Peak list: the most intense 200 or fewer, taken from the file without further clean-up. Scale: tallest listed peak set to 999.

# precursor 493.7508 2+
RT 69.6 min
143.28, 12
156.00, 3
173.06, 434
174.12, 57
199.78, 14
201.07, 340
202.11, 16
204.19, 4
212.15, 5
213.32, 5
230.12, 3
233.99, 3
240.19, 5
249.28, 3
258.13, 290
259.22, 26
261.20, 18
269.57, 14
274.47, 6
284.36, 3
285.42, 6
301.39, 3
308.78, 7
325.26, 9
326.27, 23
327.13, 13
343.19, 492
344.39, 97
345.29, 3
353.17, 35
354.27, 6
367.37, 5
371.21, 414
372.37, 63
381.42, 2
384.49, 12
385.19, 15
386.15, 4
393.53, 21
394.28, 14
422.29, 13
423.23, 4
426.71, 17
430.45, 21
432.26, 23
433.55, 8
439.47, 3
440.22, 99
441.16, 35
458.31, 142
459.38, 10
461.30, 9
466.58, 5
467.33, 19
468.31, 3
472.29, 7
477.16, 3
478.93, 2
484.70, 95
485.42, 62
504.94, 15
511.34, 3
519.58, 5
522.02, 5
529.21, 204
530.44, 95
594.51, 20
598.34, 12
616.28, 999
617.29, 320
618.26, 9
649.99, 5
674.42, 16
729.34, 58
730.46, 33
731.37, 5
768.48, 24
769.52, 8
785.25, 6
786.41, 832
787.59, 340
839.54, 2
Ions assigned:
432.26 y3 +FHE
529.21 y4 +P
616.28 y5 +S
729.34 y6 +I
786.41 y7 +G
393.53 y7^2
201.07 b2 +SL
258.13 b3 +G
371.21 b4 +I
458.31 b5 +S
768.48 y7-H2O
353.17 b4-H2O
440.22 b5-H2O
173.06 a2
484.70 precursor-H2O^2
354.27 b4-H2O isotope
372.37 b4 isotope
441.16 b5-H2O isotope
459.38 b5 isotope
617.29 y5 isotope
730.46 y6 isotope
769.52 y7-H2O isotope
787.59 y7 isotope
Potential peptides:
* SLGISPFHE - high
PTMs: none | Intensity explained: 79% | Bond coverage: 5 of 8 | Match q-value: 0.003 | Source protein: Transthyretin (TTR, O46375) | Position in protein: 101-109 | Termini: one end was not made by the enzyme

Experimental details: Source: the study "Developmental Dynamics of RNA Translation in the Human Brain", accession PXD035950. The sample comes from Homo sapiens. Recorded for this sample: material: cerebral cortex; time: prenatal. Proteolysis was carried out with trypsin. The instrument in this experiment was LTQ Orbitrap Velos; ions were fragmented by CID. Fragment m/z values are accurate only to about 0.5.